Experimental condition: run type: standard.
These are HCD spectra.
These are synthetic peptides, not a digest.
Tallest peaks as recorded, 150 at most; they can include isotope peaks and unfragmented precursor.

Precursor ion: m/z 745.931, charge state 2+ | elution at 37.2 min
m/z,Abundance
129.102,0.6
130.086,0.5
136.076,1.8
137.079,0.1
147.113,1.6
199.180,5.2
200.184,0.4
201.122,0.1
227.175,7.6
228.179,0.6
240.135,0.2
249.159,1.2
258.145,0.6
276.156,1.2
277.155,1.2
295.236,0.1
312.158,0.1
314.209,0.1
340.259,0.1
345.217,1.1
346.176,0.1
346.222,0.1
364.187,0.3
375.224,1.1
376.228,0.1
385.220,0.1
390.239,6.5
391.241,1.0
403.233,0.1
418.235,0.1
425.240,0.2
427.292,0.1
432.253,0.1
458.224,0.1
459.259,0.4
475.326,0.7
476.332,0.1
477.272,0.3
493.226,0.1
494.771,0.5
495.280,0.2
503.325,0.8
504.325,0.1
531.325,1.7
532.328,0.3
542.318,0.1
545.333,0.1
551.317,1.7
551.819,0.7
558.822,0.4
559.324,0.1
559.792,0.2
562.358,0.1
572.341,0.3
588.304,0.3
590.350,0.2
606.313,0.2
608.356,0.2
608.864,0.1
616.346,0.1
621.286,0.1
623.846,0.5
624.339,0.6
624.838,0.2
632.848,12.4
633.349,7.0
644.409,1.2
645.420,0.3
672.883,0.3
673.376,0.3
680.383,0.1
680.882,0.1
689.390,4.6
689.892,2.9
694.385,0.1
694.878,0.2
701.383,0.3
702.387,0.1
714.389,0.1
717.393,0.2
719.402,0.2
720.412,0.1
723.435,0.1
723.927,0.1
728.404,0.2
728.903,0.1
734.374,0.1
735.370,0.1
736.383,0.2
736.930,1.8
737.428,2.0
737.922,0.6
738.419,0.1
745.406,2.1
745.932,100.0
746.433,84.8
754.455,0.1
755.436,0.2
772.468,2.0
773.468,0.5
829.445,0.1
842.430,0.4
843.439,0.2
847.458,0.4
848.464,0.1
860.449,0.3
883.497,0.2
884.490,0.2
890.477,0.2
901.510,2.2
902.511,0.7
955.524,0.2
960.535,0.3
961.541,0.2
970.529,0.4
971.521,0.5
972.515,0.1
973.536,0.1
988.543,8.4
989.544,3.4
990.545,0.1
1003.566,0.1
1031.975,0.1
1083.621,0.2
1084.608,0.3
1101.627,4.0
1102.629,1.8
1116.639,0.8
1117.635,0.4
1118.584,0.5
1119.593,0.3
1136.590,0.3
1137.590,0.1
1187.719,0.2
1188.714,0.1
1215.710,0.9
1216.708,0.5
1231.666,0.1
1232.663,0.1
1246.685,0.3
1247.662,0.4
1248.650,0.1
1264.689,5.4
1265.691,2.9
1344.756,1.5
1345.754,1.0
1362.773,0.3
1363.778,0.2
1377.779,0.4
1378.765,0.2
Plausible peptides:
  ILYLSEQLRVEK: high
PTMs: none; Chemical formula: C68H115N17O20; Matched intensity: 96%; Bonds covered: 11 of 11; Observed mass: 1489.847 Da; Order not shown by the fragments: none
Matched peaks: 147.113 = y1; 276.156 = y2; 375.224 = y3; 531.325 = y4; 644.409 = y5; 772.468 = y6; 901.510 = y7; 988.543 = y8; 494.771 = y8^2; 1101.627 = y9; 551.317 = y9^2; 1264.689 = y10; 632.848 = y10^2; 1377.779 = y11; 689.390 = y11^2; 227.175 = b2; 390.239 = b3; 503.325 = b4; 590.350 = b5; 719.402 = b6; 847.458 = b7; 960.535 = b8; 1116.639 = b9; 558.822 = b9^2; 1215.710 = b10; 608.356 = b10^2; 1344.756 = b11; 672.883 = b11^2; 129.102 = y1-18; 130.086 = y1-17; 258.145 = y2-18; 754.455 = y6-18; 755.436 = y6-17; 883.497 = y7-18; 970.529 = y8-18; 971.521 = y8-17; 1083.621 = y9-18; 1084.608 = y9-17; 1246.685 = y10-18; 1247.662 = y10-17; 623.846 = y10-18^2; 624.339 = y10-17^2; 680.383 = y11-18^2; 572.341 = b5-18; 701.383 = b6-18; 829.445 = b7-18; 199.180 = a2; 475.326 = a4; 562.358 = a5; 1187.719 = a10; 736.930 = prec-18^2; 745.932 = prec^2; 201.122 = internal LS; 249.159 = internal LY-28; 277.155 = internal LY; 346.176 = internal YLS-18; 364.187 = internal YLS; 385.220 = internal RVE; 458.224 = internal LSEQ; 477.272 = internal LYLS; 493.226 = internal YLSE; 136.076 = immonium Y; 137.079 = immonium Y+i; 200.184 = a2+i; 228.179 = b2+i; 376.228 = y3+i; 391.241 = b3+i; 476.332 = a4+i; 504.325 = b4+i; 532.328 = y4+i; 551.819 = y9^2+i; 559.324 = b9^2+i; 624.838 = y10-17^2+i; 633.349 = y10^2+i; 680.882 = y11-18^2+i; 689.892 = y11^2+i; 702.387 = b6-18+i; 720.412 = b6+i; 737.428 = prec-18^2+i; 746.433 = prec^2+i; 773.468 = y6+i; 848.464 = b7+i; 902.511 = y7+i; 961.541 = b8+i; 989.544 = y8+i; 990.545 = y8+2i; 1102.629 = y9+i; 1117.635 = b9+i; 1188.714 = a10+i; 1216.708 = b10+i; 1265.691 = y10+i; 1345.754 = b11+i